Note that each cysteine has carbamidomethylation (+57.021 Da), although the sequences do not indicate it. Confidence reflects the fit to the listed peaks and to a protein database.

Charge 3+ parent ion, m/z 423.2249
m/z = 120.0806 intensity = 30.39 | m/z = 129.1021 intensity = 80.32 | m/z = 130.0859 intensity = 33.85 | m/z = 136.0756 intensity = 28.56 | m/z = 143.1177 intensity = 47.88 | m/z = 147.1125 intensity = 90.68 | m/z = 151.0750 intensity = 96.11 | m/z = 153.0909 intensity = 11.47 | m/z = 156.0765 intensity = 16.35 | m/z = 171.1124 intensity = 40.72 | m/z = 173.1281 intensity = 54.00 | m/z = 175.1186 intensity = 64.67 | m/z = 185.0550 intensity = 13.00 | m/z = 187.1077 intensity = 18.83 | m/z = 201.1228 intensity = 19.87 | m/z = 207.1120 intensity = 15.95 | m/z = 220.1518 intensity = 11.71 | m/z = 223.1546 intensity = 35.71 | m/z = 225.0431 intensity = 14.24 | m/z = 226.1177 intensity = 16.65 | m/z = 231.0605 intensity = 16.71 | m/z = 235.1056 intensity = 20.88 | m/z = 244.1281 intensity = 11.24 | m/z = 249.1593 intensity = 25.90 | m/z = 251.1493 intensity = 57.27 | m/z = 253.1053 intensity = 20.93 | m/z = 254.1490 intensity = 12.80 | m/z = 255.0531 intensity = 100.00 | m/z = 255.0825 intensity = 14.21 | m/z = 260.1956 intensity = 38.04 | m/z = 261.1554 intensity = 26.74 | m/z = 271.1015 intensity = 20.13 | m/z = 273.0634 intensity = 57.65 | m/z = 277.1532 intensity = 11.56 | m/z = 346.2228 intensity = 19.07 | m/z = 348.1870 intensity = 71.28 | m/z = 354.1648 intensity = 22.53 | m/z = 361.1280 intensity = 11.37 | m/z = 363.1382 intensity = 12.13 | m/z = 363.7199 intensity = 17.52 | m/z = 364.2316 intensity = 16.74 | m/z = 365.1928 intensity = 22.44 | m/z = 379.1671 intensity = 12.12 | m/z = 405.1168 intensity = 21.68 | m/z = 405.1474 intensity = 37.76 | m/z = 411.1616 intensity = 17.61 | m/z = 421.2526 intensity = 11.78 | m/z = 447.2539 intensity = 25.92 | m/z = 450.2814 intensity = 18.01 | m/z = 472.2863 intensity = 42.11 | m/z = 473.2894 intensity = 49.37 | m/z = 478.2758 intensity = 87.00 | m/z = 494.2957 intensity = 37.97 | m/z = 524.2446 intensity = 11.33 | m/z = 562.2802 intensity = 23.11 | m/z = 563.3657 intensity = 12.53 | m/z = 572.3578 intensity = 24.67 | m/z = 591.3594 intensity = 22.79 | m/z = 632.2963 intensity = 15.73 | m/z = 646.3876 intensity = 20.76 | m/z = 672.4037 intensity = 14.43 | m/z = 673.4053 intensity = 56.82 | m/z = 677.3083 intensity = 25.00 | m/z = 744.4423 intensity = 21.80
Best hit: HLIGGLDDVSNK (prob. 99%)
Mods: none | Theoretical neutral mass: 1266.6568 Da | Precursor mass error: -3.1 ppm | Bonds covered: 10 of 11 | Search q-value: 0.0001 | From protein: cGMP-dependent protein kinase 1 (PRKG1, Q13976) | Residues: 323-334 | Species: Homo sapiens | Observed mass: 1266.653 Da | Stretches of unproven order: H1-L2
Peak assignments:
y1-18 129.10
y1-17 130.09
y1 147.11
a2 223.15
y2-17 244.13
b2 251.15
y2 261.16
b3-18 346.22
y3 348.19
b3 364.23
b4 421.25
y4 447.25
a5 450.28
b5 478.28
y5 562.28
a6 563.37
b6 591.36
y6 677.31

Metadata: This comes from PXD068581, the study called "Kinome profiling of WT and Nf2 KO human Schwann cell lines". The sample analysed here came from Homo sapiens. Recorded for this sample: strain: hTERT ipn02.3 2lambda Schwann cell line; material: cultured Schwann cells; genotype: NF2 knockout; clone: NF2 knockout clone 3; medium: DMEM with 10% fetal bovine serum; extract: multiplexed kinase inhibitor bead (MIB) enrichment. The enzyme used for digestion was trypsin. Fragment spectra were generated by HCD and measured on Q Exactive HF.